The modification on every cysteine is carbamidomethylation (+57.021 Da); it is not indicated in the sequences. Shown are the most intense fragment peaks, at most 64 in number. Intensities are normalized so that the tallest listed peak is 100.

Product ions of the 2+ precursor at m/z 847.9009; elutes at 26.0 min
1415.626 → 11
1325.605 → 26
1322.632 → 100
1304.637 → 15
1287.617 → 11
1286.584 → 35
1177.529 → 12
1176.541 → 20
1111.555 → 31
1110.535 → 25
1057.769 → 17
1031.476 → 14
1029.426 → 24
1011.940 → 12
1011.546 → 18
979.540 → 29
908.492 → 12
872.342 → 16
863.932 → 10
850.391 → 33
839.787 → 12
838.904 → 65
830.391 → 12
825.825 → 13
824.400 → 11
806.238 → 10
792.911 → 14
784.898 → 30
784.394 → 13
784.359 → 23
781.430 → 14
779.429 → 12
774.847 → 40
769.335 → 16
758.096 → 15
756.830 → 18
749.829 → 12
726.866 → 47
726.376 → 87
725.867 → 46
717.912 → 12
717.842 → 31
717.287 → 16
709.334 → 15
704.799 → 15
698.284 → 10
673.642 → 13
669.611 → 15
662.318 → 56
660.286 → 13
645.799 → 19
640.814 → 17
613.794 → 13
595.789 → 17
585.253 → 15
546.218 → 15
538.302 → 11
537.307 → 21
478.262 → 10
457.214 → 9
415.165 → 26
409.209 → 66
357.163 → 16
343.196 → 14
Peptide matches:
1. [Acetyl]-SDKPDMAEIEKFDK: 0.99
Mods: acetylation on the N-terminus
Calculated mass: 1693.7869 Da
Mass error: +0.2 ppm
Bonds covered: 7 of 13
Neutral mass: 1693.787 Da
Order taken from the database: S1-D2, P4-D5, M6-E8, I9-E10, F12-D13
Fragment annotation:
409.209  y3 +FDK
537.307  y4 +K
779.429  y6 +IE
1322.632  y11
725.867  y12 2+ +K
585.253  b5
1286.584  b11
774.847  b13 2+ +FD
698.284  b6-H2O
838.904  precursor-H2O 2+
415.165  int(PDMA)

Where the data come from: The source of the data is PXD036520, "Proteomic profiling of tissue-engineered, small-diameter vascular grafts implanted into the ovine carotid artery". Material from Ovis aries was analysed. Peptides were generated by digestion with trypsin. MS/MS acquired on timsTOF Pro.